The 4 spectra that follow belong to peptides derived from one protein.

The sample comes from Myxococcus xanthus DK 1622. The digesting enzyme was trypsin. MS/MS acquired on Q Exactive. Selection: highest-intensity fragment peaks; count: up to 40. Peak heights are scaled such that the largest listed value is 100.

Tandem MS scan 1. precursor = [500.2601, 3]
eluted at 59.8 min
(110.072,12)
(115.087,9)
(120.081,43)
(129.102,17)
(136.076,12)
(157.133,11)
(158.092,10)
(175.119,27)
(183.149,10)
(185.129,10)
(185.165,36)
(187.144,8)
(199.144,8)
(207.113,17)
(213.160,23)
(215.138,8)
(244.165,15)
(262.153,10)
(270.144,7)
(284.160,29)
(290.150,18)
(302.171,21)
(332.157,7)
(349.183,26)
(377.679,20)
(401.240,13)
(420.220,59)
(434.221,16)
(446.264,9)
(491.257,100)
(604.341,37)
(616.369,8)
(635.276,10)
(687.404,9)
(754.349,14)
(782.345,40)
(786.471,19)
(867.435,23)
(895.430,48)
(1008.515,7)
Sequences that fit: {"SFDREFLLAASSR": 0.99}
Assignments:
120.081 immonium F
157.133 int(LA-CO)
158.092 y1-NH3
175.119 y1
185.129 int(LA)
207.113 a2
262.153 y2
332.157 y3-NH3
349.183 y3
420.220 y4
491.257 y5
604.341 y6
635.276 b5
754.349 a6
782.345 b6
867.435 a7
895.430 b7
1008.515 b8

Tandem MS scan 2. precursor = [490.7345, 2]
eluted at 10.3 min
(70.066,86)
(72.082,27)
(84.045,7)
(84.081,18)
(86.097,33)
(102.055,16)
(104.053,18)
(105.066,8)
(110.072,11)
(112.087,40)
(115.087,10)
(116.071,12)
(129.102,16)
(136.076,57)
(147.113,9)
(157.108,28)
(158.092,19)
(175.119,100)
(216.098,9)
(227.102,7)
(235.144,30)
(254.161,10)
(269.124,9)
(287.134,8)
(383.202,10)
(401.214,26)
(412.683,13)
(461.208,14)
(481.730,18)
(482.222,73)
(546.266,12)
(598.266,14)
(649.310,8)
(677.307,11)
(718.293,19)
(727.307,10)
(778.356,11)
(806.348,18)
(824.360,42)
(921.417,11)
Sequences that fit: {"RPEYMER": 0.99}
Assignments:
70.066 immonium P
84.045 immonium E-H2O
102.055 immonium E
104.053 immonium M
112.087 immonium R-NH3
136.076 immonium Y
157.108 y1-H2O
158.092 y1-NH3
175.119 y1
227.102 int(PE)
254.161 b2
287.134 y2-NH3
383.202 b3
412.683 y6^2
481.730 precursor-H2O^2
482.222 precursor-NH3^2
546.266 b4
598.266 y4
649.310 a5
677.307 b5
727.307 y5
778.356 a6
806.348 b6
824.360 y6

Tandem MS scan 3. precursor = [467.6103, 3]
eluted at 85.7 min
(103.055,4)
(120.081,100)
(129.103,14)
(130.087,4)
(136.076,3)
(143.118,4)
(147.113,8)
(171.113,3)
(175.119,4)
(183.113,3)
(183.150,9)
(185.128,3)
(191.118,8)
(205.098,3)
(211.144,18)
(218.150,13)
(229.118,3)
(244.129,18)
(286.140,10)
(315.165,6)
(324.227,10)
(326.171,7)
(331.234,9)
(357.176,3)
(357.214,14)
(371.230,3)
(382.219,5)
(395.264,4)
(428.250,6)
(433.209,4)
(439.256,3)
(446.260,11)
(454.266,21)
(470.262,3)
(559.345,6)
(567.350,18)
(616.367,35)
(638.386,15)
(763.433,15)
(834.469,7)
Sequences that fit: {"KDPLLAFGLDLAK": 0.99}
Assignments:
120.081 immonium F
129.103 y1-H2O
130.087 y1-NH3
143.118 int(GL-CO)
147.113 y1
171.113 int(GL)
183.150 int(PL-CO)
185.128 int(LA)
205.098 int(FG)
211.144 int(PL)
218.150 y2
229.118 int(LD)
244.129 b2
286.140 int(GLD)
324.227 int(PLL)
326.171 int(DPL)
331.234 y3
382.219 y7^2
395.264 int(PLLA)
428.250 y4-H2O
433.209 int(FGLD)
439.256 int(DPLL)
446.260 y4
454.266 b4
559.345 y5
567.350 b5
616.367 y6
638.386 b6
763.433 y7
834.469 y8

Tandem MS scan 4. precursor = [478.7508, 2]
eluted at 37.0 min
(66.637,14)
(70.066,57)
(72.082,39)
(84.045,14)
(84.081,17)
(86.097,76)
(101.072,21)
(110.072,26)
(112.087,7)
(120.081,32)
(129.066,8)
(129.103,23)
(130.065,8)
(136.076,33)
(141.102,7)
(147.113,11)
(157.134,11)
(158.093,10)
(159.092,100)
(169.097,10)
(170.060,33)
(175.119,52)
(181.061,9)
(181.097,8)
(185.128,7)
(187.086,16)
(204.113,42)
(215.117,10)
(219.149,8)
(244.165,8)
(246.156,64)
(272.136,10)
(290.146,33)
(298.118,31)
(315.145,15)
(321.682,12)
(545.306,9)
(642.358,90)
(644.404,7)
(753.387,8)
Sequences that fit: {"WQPALDAR": 0.99}
Assignments:
70.066 immonium P
84.045 immonium Q-NH3
86.097 immonium L/I
101.072 immonium Q
112.087 immonium R-NH3
141.102 int(PA-CO)
157.134 int(AL-CO)
158.093 y1-NH3
159.092 immonium W
169.097 int(PA)
175.119 y1
185.128 int(AL)
246.156 y2
298.118 b2-NH3
315.145 b2
321.682 y6^2
545.306 y5
642.358 y6
753.387 y7-NH3

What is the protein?
Dipeptidyl-peptidase (MXAN_2498, Q1D9F6).

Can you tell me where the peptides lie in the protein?
WQPALDAR (363-370), SFDREFLLAASSR (383-395), RPEYMER (421-427), KDPLLAFGLDLAK (518-530).

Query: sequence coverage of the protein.
41 of 725 residues, which is 6%.